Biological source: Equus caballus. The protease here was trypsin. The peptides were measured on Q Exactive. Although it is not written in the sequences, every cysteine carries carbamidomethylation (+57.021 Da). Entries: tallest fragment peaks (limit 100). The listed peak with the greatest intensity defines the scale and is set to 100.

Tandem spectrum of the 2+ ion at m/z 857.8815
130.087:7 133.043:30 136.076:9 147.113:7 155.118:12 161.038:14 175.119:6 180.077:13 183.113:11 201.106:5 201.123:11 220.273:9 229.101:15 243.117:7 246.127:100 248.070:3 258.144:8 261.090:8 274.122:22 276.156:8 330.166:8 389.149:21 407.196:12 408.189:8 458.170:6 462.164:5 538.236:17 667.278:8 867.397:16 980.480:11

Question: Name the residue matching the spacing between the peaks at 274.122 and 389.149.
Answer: The gap equals 115.027 and corresponds to aspartate (D), which has a residue mass of 115.027.

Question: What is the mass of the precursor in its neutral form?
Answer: First m/z − 1.00728, then × 2: 1713.748 Da.

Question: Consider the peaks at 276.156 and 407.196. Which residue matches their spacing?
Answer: The difference is 131.040, which corresponds to methionine (M), residue mass 131.040.

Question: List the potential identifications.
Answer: CLDSCVISLEMMEK [secure]

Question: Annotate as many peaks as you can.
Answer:
* 147.113 = y1
* 276.156 = y2
* 407.196 = y3
* 538.236 = y4
* 667.278 = y5
* 867.397 = y7
* 980.480 = y8
* 274.122 = b2
* 389.149 = b3
* 130.087 = y1-NH3
* 258.144 = y2-H2O
* 458.170 = b4-H2O
* 133.043 = a1
* 246.127 = a2
* 183.113 = int(IS-H2O)
* 201.123 = int(IS)
* 248.070 = int(SC)
* 261.090 = int(EM)
* 330.166 = int(SLE)
* 462.164 = int(DSCV)

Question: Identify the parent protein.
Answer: Sushi domain-containing protein (F7E2N9), residues 78 to 91.

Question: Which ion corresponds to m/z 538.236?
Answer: What appears at m/z 538.236 is y4, namely the last 4 residues (MMEK), charge 1+.

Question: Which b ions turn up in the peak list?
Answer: b2 and b3.